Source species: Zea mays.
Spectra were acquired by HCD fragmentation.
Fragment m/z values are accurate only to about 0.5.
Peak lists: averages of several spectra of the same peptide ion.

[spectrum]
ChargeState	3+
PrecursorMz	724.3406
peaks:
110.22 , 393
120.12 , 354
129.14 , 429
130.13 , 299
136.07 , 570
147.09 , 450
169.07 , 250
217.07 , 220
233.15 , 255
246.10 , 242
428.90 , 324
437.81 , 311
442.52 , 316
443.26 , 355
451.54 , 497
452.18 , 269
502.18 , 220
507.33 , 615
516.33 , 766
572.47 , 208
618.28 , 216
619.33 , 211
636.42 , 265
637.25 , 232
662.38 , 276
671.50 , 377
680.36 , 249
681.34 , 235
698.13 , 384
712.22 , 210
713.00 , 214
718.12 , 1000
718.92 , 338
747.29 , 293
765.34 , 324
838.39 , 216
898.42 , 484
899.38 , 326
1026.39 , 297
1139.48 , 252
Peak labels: 110.22 is imm. H, 129.14 is y1-18, 136.07 is imm. Y, 147.09 is y1, 169.07 is b2-18, 246.10 is y2, 452.18 is b4, 507.33 is b9-18^2, 516.33 is b9^2, 618.28 is b6-18, 636.42 is b6, 662.38 is y16^3, 680.36 is y5-18, 698.13 is y5, 747.29 is b7-18, 765.34 is b7, 898.42 is y7, 899.38 is y7 M+1
Leading candidate: EGQHLAEHELQ(+0.98)SLC(+57.02)EYVK
Estimated probability: 0.98
Mods: deamidation on Q11 and carbamidomethylation on C14 | Monoisotopic mass: 2170.0001 Da | Explained intensity: 49% | Stretches of unproven order: E1-G2, Q3-H4, L5-A6, H8-E9, L10-Q11, S12-L13, C14-Y16